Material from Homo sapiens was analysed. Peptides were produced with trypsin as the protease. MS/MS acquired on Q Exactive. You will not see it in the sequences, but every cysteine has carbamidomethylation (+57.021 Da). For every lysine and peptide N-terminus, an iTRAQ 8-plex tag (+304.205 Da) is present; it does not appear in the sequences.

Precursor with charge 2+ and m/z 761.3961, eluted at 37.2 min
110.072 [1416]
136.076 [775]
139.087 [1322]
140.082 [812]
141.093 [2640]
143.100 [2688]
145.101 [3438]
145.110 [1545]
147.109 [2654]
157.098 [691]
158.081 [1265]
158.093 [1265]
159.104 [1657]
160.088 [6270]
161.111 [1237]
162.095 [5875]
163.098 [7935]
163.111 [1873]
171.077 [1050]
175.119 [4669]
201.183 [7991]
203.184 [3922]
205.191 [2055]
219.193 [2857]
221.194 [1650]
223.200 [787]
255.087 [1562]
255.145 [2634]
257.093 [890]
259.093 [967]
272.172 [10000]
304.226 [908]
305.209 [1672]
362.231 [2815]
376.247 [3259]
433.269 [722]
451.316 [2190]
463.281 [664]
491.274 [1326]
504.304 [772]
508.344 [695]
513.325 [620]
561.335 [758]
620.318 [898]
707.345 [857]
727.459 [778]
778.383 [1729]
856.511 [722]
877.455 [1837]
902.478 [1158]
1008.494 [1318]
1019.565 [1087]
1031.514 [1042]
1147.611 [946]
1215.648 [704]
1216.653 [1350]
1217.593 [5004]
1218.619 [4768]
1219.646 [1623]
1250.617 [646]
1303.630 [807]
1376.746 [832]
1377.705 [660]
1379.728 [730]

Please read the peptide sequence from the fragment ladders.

The precursor sits at m/z 761.3961 with charge 2+, so the neutral mass is 1520.778 Da.

y series from the C-terminal end, starting value H2O + H+ (19.018):
y1 175.119: +156.101 = R
y2 272.172: +97.053 = P
y(n) 902.478: +630.306 = unidentified residues
y(n) 1031.514: +129.036 = E
From the last y ion up to MH+: 490.27 = a gap that could be W, or A + D, or E + G, after taking off the terminal +304.21

b ions in order from the N-terminus, measured from a proton (1.007):
b1 362.231: +361.224 = G with the terminal +304.21
b2 491.274: +129.043 = E
b3 620.318: +129.044 = E
b4 707.345: +87.027 = S
b5 778.383: +71.038 = A
b6 877.455: +99.072 = V
b7 1008.494: +131.039 = M
b9 1250.617: +242.123 = a gap that could be E + L/I
MH+ less water exceeds the last b ion by 253.16, corresponding to a gap that could be P + R

Sequence with mass gaps: GEESAVM(242.123 Da)PR.

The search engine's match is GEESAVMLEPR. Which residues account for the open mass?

242.123 = LE (calculated 242.127)
Whole peptide: calculated 1520.781 Da, measured 1520.778.

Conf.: 99%
Explained peaks: 272.172 [y2], 175.119 [y1], 362.231 [b1], 255.145 [y2-NH3], 877.455 [b6], 778.383 [b5], 305.209 [whole tag], 491.274 [b2], 1008.494 [b7], 158.093 [y1-NH3], 902.478 [y8], 1031.514 [y9], 620.318 [b3], 707.345 [b4], 463.281 [a2], 1250.617 [b9]